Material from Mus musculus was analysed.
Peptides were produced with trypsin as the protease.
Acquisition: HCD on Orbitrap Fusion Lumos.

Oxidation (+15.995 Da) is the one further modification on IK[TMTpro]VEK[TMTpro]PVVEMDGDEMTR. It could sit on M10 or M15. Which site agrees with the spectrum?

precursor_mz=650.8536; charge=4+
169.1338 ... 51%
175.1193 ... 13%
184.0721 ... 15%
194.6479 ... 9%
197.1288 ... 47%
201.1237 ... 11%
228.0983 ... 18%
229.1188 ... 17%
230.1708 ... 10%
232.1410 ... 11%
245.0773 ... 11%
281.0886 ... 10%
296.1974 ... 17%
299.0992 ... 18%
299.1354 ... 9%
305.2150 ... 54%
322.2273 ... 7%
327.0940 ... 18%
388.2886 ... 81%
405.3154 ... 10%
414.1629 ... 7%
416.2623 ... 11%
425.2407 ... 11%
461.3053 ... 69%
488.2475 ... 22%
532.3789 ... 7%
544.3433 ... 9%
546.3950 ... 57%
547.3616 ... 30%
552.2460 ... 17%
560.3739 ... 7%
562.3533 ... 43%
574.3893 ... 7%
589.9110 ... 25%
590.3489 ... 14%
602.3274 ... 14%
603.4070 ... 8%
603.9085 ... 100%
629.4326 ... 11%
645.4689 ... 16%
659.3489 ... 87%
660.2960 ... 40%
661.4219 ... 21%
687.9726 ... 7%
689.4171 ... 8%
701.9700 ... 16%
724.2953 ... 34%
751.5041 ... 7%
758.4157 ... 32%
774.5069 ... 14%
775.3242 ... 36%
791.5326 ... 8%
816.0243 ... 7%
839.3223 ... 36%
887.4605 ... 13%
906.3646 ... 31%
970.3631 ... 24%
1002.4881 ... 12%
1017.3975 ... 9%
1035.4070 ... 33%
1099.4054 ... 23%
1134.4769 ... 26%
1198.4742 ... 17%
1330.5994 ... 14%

y4+ at 552.2460, y6+ at 724.2953 and y7+ at 839.3223: consistent with M15, not with M10. The site is M15, that is, IK[TMTpro]VEK[TMTpro]PVVEMDGDEM[Oxidation]TR.

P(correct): 0.99
Peak annotations: 175.1193 y1+, 552.2460 y4+, 724.2953 y6+, 839.3223 y7+, 970.3631 y8+, 1099.4054 y9+, 1198.4742 y10+, 546.3950 b2+, 645.4689 b3+, 774.5069 b4+, 603.9085 b5++, 701.9700 b7++, 751.5041 b8++, 816.0243 b9++, 488.2475 y4-CH4SO+, 660.2960 y6-CH4SO+, 775.3242 y7-CH4SO+, 906.3646 y8-CH4SO+, 1035.4070 y9-CH4SO+, 1134.4769 y10-CH4SO+, 1330.5994 y12-CH4SO+, 296.1974 internal PVV, 425.2407 internal PVVE, 629.4326 internal K[TMTpro]PV, 661.4219 internal K[TMTpro]VE, 305.2150 intact tag